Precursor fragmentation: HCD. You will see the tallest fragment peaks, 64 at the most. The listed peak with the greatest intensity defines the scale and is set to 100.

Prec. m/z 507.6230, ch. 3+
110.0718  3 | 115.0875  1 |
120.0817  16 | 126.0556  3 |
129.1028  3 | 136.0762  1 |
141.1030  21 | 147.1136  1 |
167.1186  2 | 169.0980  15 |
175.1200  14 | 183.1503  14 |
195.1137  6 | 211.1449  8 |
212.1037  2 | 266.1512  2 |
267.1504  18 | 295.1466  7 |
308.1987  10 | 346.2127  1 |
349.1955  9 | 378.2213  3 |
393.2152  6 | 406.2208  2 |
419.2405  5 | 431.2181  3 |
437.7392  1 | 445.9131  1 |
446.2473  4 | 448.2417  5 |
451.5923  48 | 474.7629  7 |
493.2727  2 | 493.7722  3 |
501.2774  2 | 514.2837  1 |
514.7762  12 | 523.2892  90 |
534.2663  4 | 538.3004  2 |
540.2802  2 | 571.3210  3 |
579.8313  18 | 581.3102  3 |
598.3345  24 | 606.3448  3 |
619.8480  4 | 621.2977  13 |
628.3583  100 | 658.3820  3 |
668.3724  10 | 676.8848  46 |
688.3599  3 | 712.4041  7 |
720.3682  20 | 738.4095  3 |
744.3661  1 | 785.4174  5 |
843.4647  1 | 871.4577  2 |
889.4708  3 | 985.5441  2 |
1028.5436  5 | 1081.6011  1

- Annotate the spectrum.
  y12++ = 628.3583; y10++ = 523.2892; y13+++ = 451.5923; y13++ = 676.8848; y6 = 598.3345; a2 = 141.1030; y11++ = 579.8313; b2 = 169.0980; PL-CO internal = 183.1503; y1 = 175.1200; y10-NH3++ = 514.7762; PPL internal = 308.1987; y13-NH3++ = 668.3724; PL internal = 211.1449; y14++ = 712.4041; y9++ = 474.7629; PP internal = 195.1137; y10-NH3 = 1028.5436; PGHR internal = 448.2417; y12+++ = 419.2405; y8++ = 446.2473; y12-NH3++ = 619.8480; y6-NH3 = 581.3102; y11-NH3++ = 571.3210; H immonium = 110.0718; PLPGHR internal = 658.3820; y5 = 501.2774; b3 = 266.1512; PP-CO internal = 167.1186; y10-H2O++ = 514.2837; y8-NH3++ = 437.7392

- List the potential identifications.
    PAPPLPGHRPPGTAR (firm)